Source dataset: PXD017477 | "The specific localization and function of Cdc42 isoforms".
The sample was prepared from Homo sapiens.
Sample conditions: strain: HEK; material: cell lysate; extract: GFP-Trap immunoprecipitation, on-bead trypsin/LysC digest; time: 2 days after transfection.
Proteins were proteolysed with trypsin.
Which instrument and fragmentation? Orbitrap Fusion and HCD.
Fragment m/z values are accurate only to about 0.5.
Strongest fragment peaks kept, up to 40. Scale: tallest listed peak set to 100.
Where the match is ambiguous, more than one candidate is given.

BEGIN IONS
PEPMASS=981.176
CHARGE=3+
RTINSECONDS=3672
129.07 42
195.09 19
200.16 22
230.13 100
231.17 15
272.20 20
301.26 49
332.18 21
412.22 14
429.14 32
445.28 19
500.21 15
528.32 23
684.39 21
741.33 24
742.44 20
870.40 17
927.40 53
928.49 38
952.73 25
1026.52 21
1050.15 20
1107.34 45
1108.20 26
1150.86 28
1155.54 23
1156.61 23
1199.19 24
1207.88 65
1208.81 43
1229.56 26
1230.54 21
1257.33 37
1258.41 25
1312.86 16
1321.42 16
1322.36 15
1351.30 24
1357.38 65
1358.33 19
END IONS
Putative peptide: TQAQVNSPIVTENKYIEVGEGPAALQGK [confident, 99%]
Monoisotopic mass: 2940.5193 Da
Matched intensity: 62%
Bonds covered: 15 of 27
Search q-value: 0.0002
Protein match: Rho GTPase-activating protein 32 (ARHGAP32, A7KAX9)
Precursor neutral mass: 2940.506 Da
Stretches of unproven order: T1-Q2, P8-V10, T11-I16, P22-A24, Q26-K28
Explained peaks: 230.13 is b2+; 1207.88 is y23++; 927.40 is y10+; 301.26 is b3+; 1107.34 is y21++; 129.07 is y1-H2O+; 928.49 is y10+ isotope; 1257.33 is y24++; 429.14 is b4+; 1150.86 is y22++; 952.73 is y18++; 741.33 is y8+; 528.32 is b5+; 1155.54 is y12+; 1026.52 is y11+; 332.18 is y3+; 684.39 is y7+; 445.28 is y4+; 870.40 is y9+; 1321.42 is y25++; 500.21 is a5+; 412.22 is b4-NH3+